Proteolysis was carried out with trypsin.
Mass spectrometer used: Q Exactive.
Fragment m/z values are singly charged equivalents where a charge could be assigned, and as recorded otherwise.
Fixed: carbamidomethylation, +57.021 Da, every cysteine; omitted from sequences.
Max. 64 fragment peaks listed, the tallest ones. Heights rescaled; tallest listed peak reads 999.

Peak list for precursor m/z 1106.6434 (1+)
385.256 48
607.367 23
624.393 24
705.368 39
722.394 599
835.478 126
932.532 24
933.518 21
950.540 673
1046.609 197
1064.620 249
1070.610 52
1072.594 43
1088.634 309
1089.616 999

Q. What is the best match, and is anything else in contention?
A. {"RHISLDIPR": 0.99}

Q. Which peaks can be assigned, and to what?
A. 385.256 -> y3, 607.367 -> b5, 705.368 -> b6-NH3, 722.394 -> b6, 835.478 -> b7, 932.532 -> b8, 933.518 -> y8-NH3, 950.540 -> y8, 1088.634 -> parent-H2O, 1089.616 -> parent-NH3

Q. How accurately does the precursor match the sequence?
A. From the calculated m/z, 1106.6429, an error of +0.4 ppm follows.

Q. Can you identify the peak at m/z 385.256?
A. Peak m/z 385.256 -> y3: the last 3 residues (IPR), charge 1+.